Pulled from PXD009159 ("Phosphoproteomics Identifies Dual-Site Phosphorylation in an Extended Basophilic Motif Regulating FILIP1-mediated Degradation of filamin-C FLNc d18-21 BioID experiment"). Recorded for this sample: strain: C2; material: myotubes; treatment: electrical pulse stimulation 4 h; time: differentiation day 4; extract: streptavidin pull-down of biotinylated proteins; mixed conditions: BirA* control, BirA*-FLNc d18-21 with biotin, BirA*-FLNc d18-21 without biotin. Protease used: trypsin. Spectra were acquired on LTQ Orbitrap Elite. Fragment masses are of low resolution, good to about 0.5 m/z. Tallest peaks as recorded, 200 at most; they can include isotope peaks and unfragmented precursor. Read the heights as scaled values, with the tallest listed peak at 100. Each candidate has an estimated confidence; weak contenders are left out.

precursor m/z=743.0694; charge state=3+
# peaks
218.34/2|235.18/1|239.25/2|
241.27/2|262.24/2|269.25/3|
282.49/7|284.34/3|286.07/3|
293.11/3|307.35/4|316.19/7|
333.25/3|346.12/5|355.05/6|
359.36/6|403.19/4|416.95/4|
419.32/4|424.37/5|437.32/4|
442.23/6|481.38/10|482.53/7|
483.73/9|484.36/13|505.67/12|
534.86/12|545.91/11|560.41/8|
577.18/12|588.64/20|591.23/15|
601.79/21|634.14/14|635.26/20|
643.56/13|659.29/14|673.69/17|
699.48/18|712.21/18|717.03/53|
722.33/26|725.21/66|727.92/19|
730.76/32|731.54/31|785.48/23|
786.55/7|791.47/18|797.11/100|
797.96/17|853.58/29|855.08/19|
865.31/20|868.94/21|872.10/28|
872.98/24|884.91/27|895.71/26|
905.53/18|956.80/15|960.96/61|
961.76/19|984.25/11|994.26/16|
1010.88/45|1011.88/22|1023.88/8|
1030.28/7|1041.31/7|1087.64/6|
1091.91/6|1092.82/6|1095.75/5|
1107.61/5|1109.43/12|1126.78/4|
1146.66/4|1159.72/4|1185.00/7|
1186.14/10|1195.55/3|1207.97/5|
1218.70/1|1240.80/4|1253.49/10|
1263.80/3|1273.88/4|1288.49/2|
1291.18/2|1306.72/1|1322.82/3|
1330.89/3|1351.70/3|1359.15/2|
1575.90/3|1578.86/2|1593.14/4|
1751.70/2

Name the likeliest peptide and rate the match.
AK[Label:13C(6)15N(2)]VNTIPGFDGVVK[Label:13C(6)15N(2)]DADEAVR[Label:13C(6)15N(4)]
Estimated probability: 0.99

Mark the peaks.
- y2+, 284.34
- b3+, 307.35
- y3+, 355.05
- b4-H2O+, 403.19
- y4+, 484.36
- b11-H2O++, 545.91
- y10++, 560.41
- y11++, 588.64
- b6+, 635.26
- b14++, 722.33
- y7+, 785.48
- y7+ M+1, 786.55
- y15++, 797.11
- y16++, 853.58
- y18++, 960.96
- y19++, 1010.88
- b13+, 1306.72

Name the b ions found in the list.
b3, b6, b13 and b14.

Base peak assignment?
mz=797.11; ion=y15++; description=the last 15 residues (PGFDGVVKDADEAVR), charge 2+